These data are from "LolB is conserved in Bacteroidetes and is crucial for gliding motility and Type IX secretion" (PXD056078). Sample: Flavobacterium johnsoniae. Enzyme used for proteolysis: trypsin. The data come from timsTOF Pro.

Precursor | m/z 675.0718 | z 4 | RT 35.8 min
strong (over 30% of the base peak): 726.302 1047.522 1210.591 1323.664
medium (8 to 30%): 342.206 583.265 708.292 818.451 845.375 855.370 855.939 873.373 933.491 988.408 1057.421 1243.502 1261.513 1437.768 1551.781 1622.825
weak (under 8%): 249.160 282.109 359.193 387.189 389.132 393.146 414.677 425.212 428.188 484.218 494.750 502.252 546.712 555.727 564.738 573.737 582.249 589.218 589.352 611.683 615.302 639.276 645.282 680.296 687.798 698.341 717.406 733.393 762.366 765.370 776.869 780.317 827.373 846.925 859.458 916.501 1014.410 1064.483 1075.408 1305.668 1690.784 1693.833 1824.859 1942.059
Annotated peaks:
* 589.352 = y4
* 717.406 = y5
* 818.451 = y6
* 933.491 = y7
* 1047.522 = y9
* 1210.591 = y10
* 1323.664 = y11
* 1551.781 = y13
* 1622.825 = y14
* 1824.859 = y16
* 582.249 = b5
* 639.276 = b6
* 726.302 = b7
* 873.373 = b8
* 988.408 = b9
* 573.737 = b11++
* 1261.513 = b12
* 687.798 = b13++
* 827.373 = b22+++
* 1305.668 = y11-H2O
* 846.925 = y15-NH3++
* 708.292 = b7-H2O
* 855.370 = b8-H2O
* 428.188 = b8-H2O++
* 1057.421 = b10-H2O
* 564.738 = b11-H2O++
* 1243.502 = b12-H2O
* 845.375 = b16-H2O++
* 342.206 = internal DLI
* 387.189 = internal SADL
* 389.132 = internal DSAD
Peptide call: LDHSEGSFDSADLIYGGDTQK[Carbamidomethyl]WAK
Posterior probability: 65%
Alternatives: LDHSEGSFDSADLIYGGDTQKWAK[Carbamidomethyl] (5%); something else (30%)
The fragments leave the site open.
Observed mass: 2696.258 Da